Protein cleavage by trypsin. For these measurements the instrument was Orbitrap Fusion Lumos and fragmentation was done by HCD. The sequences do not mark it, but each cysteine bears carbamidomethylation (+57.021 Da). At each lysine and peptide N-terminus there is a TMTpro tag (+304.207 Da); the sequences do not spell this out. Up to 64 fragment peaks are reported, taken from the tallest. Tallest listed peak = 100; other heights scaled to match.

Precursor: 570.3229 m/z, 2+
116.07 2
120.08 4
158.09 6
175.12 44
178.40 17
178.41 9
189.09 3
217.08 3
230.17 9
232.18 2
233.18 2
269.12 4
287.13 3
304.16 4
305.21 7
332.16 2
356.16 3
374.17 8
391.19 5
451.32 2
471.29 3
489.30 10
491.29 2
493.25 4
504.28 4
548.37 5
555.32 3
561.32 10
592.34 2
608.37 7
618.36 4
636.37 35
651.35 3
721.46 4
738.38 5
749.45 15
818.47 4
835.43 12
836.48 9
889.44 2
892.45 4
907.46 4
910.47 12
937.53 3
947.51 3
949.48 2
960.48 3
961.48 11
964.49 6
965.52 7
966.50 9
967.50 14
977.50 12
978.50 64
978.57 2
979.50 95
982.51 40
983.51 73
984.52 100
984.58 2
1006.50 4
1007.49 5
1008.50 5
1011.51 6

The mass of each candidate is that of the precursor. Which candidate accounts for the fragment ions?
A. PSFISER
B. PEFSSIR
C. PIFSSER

Selected: A, PSFISER. A count of matched b and y ions gives 11 for A, 3 for B and 7 for C.

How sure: 0.99
Marked peaks:
- immonium F, 120.08
- y1-NH3, 158.09
- y1, 175.12
- y2-NH3, 287.13
- y2, 304.16
- tag ion, 305.21
- y3-NH3, 374.17
- y3, 391.19
- b2-H2O, 471.29
- b2, 489.30
- y4, 504.28
- precursor-H2O(2+), 561.32
- a3, 608.37
- b3-H2O, 618.36
- b3, 636.37
- y5, 651.35
- a4, 721.46
- y6, 738.38
- b4, 749.45
- b5-H2O, 818.47
- b5, 836.48
- a6, 937.53
- b6-H2O, 947.51
- b6, 965.52